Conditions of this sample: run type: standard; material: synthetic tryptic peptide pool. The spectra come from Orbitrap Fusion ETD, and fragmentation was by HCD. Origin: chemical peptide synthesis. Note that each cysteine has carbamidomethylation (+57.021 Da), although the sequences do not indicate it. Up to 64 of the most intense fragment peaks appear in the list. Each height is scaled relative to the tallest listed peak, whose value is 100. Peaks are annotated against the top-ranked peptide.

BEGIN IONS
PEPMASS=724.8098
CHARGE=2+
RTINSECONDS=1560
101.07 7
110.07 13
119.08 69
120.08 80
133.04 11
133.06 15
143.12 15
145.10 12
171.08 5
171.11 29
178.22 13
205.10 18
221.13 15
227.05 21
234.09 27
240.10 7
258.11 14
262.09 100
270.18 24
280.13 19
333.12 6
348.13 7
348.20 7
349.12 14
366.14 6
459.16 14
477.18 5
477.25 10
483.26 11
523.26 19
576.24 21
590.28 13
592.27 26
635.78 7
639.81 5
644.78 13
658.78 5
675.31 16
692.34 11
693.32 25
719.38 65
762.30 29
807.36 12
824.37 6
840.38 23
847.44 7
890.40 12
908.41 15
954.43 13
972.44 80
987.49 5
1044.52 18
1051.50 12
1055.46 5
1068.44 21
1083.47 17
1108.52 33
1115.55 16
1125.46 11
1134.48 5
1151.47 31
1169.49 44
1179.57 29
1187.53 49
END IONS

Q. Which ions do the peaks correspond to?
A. Q immonium (101.07), H immonium (110.07), F immonium (120.08), C(cam) immonium (133.04), y2 (133.06), internal-FG (205.10), a2 (234.09), b2 (262.09), y3 (280.13), internal-PLH (348.20), b3 (349.12), b4-H2O (459.16), b4 (477.18), internal-PLHE (477.25), b10-H2O 2+ (576.24), internal-PLHED (592.27), b11 2+ (658.78), internal-PLHEDT (693.32), y7 (762.30), b7 (824.37), y9-H2O (954.43), y9 (972.44), b9 (1068.44), y10-NH3 (1083.47), b10-H2O (1151.47), b10 (1169.49), y11 (1187.53)

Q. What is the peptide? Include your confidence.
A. TCSQPLHEDTFGG
Posterior probability: 0.99
Other possibilities: n/a